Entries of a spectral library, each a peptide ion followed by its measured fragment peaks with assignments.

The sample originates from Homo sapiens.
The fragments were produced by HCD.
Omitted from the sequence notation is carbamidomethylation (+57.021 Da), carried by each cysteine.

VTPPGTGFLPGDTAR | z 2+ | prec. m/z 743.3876
147.076	1	?
173.128	1	a2+
201.121	1	b2+
244.128	10	?
315.166	2	?
347.203	4	y3+
573.299	1	internal PGTGFL
586.305	1	?
594.802	9	y12++
616.303	5	y6+
634.324	3	y13-H2O++
643.329	100	y13++
658.092	1	?
670.359	2	?
729.387	2	y7+
832.109	1	?
933.474	2	y9+
934.464	1	?
939.451	2	?
1044.566	1	?
1091.546	3	y11+
1092.534	1	?
1172.627	2	?
1173.606	1	?
1188.596	9	y12+
1243.653	3	?
1285.654	3	y13+
Est. probability: 99%

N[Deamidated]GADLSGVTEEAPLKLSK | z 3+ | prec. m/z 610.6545
120.081	10	?
129.102	72	y1-H2O+
130.086	14	y1-NH3+
136.076	18	?
145.061	26	a2+
147.113	20	y1+
173.056	54	b2+
175.119	23	?
180.102	8	?
185.165	8	?
187.072	9	?
187.144	100	?
191.085	13	?
199.071	13	?
201.124	34	?
203.103	11	?
211.145	9	?
213.087	8	?
215.139	23	?
219.080	27	?
229.118	12	?
231.097	17	?
234.145	26	y2+
240.134	19	internal LSG-H2O
244.092	22	b3+
244.130	10	internal SGV
248.161	27	?
258.144	12	internal LSG
313.115	16	?
329.182	18	?
329.220	9	y3-H2O+
332.164	21	?
339.239	30	internal PLK
341.109	17	b4-H2O+
343.233	11	y6++
345.178	8	internal SGVT
347.229	37	y3+
355.162	11	?
359.119	28	b4+
360.142	11	internal TEE
360.160	8	?
362.175	20	?
418.267	20	?
433.209	12	?
444.213	10	?
452.327	9	internal PLKL
471.785	22	?
475.325	13	y4+
489.820	12	?
558.320	11	y10++
588.416	8	?
618.390	10	?
675.403	67	?
680.390	8	?
685.460	63	y6+
756.512	26	?
788.502	42	?
859.542	42	?
885.560	23	?
915.554	10	?
942.583	29	?
1006.585	20	?
1014.609	22	?
1115.662	34	?
Est. probability: 99%

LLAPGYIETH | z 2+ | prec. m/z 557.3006
110.072	10	imm. H
120.081	1	?
127.087	1	internal PG-CO
129.102	1	?
136.076	5	imm. Y
141.102	8	internal AP-CO
143.118	4	?
155.081	11	internal PG
156.077	29	y1+
169.097	5	internal AP
171.113	3	?
193.096	3	?
199.180	85	a2+
226.118	1	internal APG
227.175	100	b2+
235.108	3	?
239.113	7	y2-H2O+
249.159	1	?
253.130	3	?
257.124	20	y2+
290.150	3	?
298.213	11	b3+
318.145	17	internal PGY
334.177	1	internal GYI
351.190	1	?
361.185	3	?
368.156	10	y3-H2O+
386.166	16	y3+
389.182	3	internal APGY
399.692	1	y7-H2O++
401.181	1	?
403.234	7	?
405.328	1	?
408.698	81	y7++
429.177	1	?
431.229	10	internal PGYI
444.216	10	y8++
445.225	3	?
474.272	1	?
481.243	1	y4-H2O+
499.250	15	y4+
502.265	1	?
514.265	4	?
530.223	1	?
532.275	3	?
560.272	13	internal PGYIE
630.376	1	?
631.306	3	?
633.319	1	?
643.309	6	?
661.316	9	internal PGYIET
662.314	14	y5+
679.332	1	?
714.351	1	?
719.213	1	?
719.334	34	y6+
732.357	3	?
798.380	5	y7-H2O+
816.388	63	y7+
869.413	4	y8-H2O+
887.425	22	y8+
945.475	5	?
1000.526	1	?
Est. probability: 99%

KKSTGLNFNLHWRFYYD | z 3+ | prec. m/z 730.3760
110.073	19	imm. H
120.082	23	imm. F
129.104	100	b2++
136.077	44	imm. Y
147.114	8	?
222.162	11	?
240.173	12	b2-NH3+
257.199	21	b2+
288.205	18	?
297.111	27	y2+
388.258	7	?
495.777	9	b9++
528.297	10	?
535.329	17	?
543.746	22	y7++
566.299	8	?
566.799	10	?
577.307	24	?
577.654	10	?
578.302	10	?
606.850	9	?
620.848	15	b11++
622.344	14	?
631.673	18	?
676.367	10	?
677.369	12	?
686.030	14	?
687.679	21	y16+++
719.028	14	?
724.372	19	precursor-H2O+++
724.702	42	precursor-NH3+++
737.385	9	?
763.347	37	y5+
784.431	7	?
787.866	8	y11++
788.378	10	?
791.393	12	?
792.409	13	?
804.916	8	?
818.913	18	?
862.439	10	?
865.473	10	b14++
872.924	12	y13++
873.423	14	y13++ 13C
882.958	11	?
900.444	12	?
923.448	19	y14++
938.503	9	b15-NH3++
947.010	22	b15++
949.430	88	y6+
957.959	11	y15-H2O++
958.456	21	y15-NH3++
966.964	74	y15++
973.500	8	?
984.500	10	?
990.540	15	b9+
991.502	9	?
1022.504	10	y16-NH3++
1031.014	57	y16++
1086.485	60	y7+
1103.631	14	b10+
1132.599	9	?
1199.579	19	y8+
1313.614	13	y9+
Est. probability: 99%